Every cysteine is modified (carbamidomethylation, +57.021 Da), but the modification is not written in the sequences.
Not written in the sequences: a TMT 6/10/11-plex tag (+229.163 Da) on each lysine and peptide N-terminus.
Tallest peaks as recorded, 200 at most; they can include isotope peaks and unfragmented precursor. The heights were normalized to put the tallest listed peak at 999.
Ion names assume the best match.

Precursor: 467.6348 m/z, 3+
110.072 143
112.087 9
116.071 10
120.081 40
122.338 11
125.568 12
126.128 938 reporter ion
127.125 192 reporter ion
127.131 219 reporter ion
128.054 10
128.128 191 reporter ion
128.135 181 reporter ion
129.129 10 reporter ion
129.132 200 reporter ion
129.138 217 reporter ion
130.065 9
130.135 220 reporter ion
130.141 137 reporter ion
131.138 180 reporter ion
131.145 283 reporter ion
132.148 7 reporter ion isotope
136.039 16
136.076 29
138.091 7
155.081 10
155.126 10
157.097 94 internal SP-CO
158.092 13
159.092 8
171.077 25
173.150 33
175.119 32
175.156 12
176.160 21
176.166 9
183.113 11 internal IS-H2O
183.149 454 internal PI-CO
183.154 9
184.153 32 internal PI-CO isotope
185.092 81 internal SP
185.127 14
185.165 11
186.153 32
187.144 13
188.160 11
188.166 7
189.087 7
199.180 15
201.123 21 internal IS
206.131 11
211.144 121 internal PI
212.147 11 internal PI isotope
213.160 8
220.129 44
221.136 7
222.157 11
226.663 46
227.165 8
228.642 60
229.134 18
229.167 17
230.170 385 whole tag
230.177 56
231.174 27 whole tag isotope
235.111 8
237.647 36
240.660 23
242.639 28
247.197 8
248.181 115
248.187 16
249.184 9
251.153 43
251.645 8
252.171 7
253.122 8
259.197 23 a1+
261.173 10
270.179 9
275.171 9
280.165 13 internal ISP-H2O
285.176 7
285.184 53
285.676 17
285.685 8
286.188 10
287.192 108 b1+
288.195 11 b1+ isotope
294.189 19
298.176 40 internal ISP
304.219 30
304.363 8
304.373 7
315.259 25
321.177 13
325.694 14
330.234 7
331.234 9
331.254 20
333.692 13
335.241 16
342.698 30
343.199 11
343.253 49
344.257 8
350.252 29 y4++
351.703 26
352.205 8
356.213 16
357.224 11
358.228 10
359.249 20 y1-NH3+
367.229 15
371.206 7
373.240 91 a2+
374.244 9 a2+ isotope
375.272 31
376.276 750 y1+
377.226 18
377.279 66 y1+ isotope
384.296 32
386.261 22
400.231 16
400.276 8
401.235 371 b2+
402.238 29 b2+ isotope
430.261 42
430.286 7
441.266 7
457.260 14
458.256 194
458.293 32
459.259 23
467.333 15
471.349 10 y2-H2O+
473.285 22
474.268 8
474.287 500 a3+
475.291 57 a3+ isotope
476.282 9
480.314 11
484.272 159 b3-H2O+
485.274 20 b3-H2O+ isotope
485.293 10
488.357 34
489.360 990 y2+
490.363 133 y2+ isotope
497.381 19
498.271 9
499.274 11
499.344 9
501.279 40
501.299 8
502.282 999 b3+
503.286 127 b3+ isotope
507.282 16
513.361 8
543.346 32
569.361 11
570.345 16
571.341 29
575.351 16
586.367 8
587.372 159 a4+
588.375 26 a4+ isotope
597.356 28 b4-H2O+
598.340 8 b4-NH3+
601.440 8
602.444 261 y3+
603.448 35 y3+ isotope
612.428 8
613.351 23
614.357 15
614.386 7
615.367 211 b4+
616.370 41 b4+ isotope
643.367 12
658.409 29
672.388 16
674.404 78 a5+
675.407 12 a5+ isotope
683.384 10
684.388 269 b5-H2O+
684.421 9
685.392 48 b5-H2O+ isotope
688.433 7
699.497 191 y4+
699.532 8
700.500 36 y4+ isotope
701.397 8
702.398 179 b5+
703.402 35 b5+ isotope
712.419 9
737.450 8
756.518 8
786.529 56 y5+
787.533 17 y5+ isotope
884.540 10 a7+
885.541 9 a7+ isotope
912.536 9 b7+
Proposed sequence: GNTISPIIK
Assignment confidence: 0.99
Chemical formula: C58[13C]8H115N13[15N]2O17 | Calculated monoisotopic mass: 1399.8804 Da | Source protein: Amidophosphoribosyltransferase (PPAT, Q06203) | Residues: 395-403 | Neutral mass: 1399.883 Da | Stretches of unproven order: none

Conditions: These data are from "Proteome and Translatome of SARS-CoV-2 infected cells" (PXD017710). Taxon: Homo sapiens. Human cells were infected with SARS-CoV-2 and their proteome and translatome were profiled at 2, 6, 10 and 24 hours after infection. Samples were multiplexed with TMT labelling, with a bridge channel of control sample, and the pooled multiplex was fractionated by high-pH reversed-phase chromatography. Sample conditions: run type: fraction series; material: cells; fraction: 6. Protein digestion was performed with trypsin. The fragmentation method was HCD, and the measurements were made on Q Exactive HF.